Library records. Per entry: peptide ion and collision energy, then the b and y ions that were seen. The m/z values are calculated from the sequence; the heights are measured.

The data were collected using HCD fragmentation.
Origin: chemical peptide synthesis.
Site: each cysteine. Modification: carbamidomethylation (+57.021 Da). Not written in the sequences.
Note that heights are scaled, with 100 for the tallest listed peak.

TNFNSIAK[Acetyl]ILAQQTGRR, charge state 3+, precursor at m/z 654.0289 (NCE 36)
175.119 8 y1
216.098 34 b2
363.166 2 b3
408.725 2 y7++
465.267 4 y8++
521.809 10 y9++
606.862 16 y10++
617.348 1 y5
642.381 64 y11++
698.923 33 y12++
742.439 59 y13++
745.406 1 y6
799.460 86 y14++
872.995 100 y15++
930.016 11 y16++
1042.612 4 y9

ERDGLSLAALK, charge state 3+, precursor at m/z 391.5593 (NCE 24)
147.113 14 y1
201.639 3 y4++
258.181 8 y5++
260.197 17 y2
286.151 6 b2
301.697 7 y6++
329.661 5 b6++
331.234 26 y3
401.178 6 b3
402.271 100 y4
458.199 30 b4
515.355 33 y5
571.283 36 b5
602.387 49 y6
658.315 35 b6
771.400 6 b7

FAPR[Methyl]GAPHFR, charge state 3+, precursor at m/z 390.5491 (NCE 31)
175.119 15 y1
219.113 6 b2
230.127 3 y3++
278.653 5 y4++
322.187 13 y2
424.730 2 b8++
427.741 1 y7++
459.246 13 y3
476.267 100 y8++
511.786 56 y9++
543.304 2 b5
556.299 13 y4
614.341 8 b6
627.336 2 y5
684.358 13 y6

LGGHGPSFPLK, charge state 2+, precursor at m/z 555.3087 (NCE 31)
147.113 62 y1
171.113 7 b2
228.134 3 b3
260.197 16 y2
357.250 84 y3
365.193 36 b4
377.188 7 b8++
422.215 33 b5
425.714 18 b9++
441.745 67 y8++
470.256 30 y9++
498.767 75 y10++
504.318 9 y4
519.267 1 b6
591.350 3 y5
606.299 9 b7
688.403 41 y6
745.424 100 y7
753.368 85 b8
850.421 10 b9
882.483 5 y8
939.505 7 y9
963.505 29 b10
996.526 9 y10

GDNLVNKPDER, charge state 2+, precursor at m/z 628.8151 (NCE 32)
173.056 4 b2
175.119 13 y1
287.099 42 b3
304.162 100 y2
379.693 4 y6++
400.183 35 b4
419.188 2 y3
429.227 7 y7++
485.769 9 y8++
499.251 9 b5
516.241 56 y4
542.791 20 y9++
600.304 3 y10++
613.294 2 b6
644.336 21 y5
758.379 85 y6
857.448 60 y7
953.469 21 b9
970.532 7 y8

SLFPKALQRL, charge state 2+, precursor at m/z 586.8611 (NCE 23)
132.102 2 y1
201.123 21 b2
348.192 15 b3
364.742 4 y6++
413.269 100 y7++
416.262 4 y3
486.803 78 y8++
521.314 10 b9++
529.346 5 y4
543.345 4 y9++
600.383 14 y5
644.377 3 b6
728.478 5 y6
825.531 75 y7
972.599 11 y8

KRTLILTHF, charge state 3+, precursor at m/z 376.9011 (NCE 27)
166.086 64 y1
250.171 5 b4++
259.142 6 y4++
285.203 4 b2
303.145 58 y2
306.713 7 b5++
315.684 2 y5++
386.251 2 b3
404.193 44 y3
413.779 1 b7++
482.309 100 b8++
499.335 21 b4
500.801 10 y8++
517.277 83 y4
612.419 9 b5
630.361 20 y5
725.503 2 b6
826.551 5 b7

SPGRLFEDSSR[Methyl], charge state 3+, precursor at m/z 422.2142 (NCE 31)
185.092 3 b2
189.135 8 y1
276.167 6 y2
363.199 24 y3
398.215 3 b4
478.226 24 y4
511.299 2 b5
512.265 4 y8++
540.775 100 y9++
589.302 51 y10++
607.268 15 y5
658.367 2 b6
754.337 5 y6
867.421 4 y7

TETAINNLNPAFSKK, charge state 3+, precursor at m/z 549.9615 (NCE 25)
147.113 1 y1
231.098 31 b2
332.145 3 b3
339.203 7 y6++
362.240 2 y3
396.224 2 y7++
403.182 3 b4
509.308 3 y4
516.266 2 b5
566.809 9 y10++
580.345 1 y5
623.351 13 y11++
630.309 1 b6
658.870 15 y12++
677.398 27 y6
709.394 100 y13++
744.352 8 b7
773.915 6 y14++
791.441 15 y7
857.436 1 b8
904.525 2 y8
1018.568 2 y9
1132.611 3 y10